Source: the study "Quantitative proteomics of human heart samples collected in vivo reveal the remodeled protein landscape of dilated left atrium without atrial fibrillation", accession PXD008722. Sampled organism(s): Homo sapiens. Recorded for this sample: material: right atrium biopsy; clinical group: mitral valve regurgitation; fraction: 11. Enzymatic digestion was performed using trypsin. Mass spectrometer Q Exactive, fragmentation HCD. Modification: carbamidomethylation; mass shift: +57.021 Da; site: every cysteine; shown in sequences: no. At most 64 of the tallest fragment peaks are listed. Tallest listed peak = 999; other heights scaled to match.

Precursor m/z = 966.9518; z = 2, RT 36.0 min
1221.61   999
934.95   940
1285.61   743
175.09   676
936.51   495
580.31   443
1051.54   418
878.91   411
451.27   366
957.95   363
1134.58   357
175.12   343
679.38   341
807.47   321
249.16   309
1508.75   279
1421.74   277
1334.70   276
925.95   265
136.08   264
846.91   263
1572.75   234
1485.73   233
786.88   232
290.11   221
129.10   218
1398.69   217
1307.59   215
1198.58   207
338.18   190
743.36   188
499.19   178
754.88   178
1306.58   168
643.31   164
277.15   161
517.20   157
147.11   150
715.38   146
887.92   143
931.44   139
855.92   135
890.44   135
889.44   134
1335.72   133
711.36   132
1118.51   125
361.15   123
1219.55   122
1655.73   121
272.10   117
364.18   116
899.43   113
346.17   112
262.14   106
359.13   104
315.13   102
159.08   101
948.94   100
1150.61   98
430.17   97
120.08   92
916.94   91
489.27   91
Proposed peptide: ASW[Oxidation]SSLSM[Oxidation]DEKVELYR
Confidence in the match: 0.90
Modifications: oxidation on W3 and oxidation on M8; Molecular formula: C83H129N21O30S; Calculated mass: 1931.8935 Da; Explained intensity: 72%; Bonds covered: 15 of 15; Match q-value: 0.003; Protein: Cytochrome c oxidase subunit 4 isoform 1, mitochondrial (COX4I1, P13073); Residues: 68-83; Species: Homo sapiens; Observed mass: 1931.889 Da; Order not fixed by the main ion series: none
Fragment assignments:
y1: 175.12
y2: 338.18
y3: 451.27
y4: 580.31
y5: 679.38
y6: 807.47
y7: 936.51
y8: 1051.54
y9: 1198.58
y10: 1285.61
y10^2: 643.31
y11: 1398.69
y12: 1485.73
y12^2: 743.36
y13: 1572.75
y13^2: 786.88
y14^2: 887.92
y15^2: 931.44
b2: 159.08
b3: 361.15
y9-CH4SO: 1134.58
y10-CH4SO: 1221.61
y11-CH4SO: 1334.70
y12-CH4SO^2: 711.36
y13-CH4SO: 1508.75
y13-CH4SO^2: 754.88
y14-CH4SO^2: 855.92
y14-H2O^2: 878.91
y15-CH4SO^2: 899.43
b4-H2O: 430.17
b5-H2O: 517.20
parent-CH4SO^2: 934.95
parent-H2O^2: 957.95
internal LY-CO: 249.16
internal SW[Oxidation]-H2O: 272.10
internal LY: 277.15
internal SW[Oxidation]: 290.11
imm Y: 136.08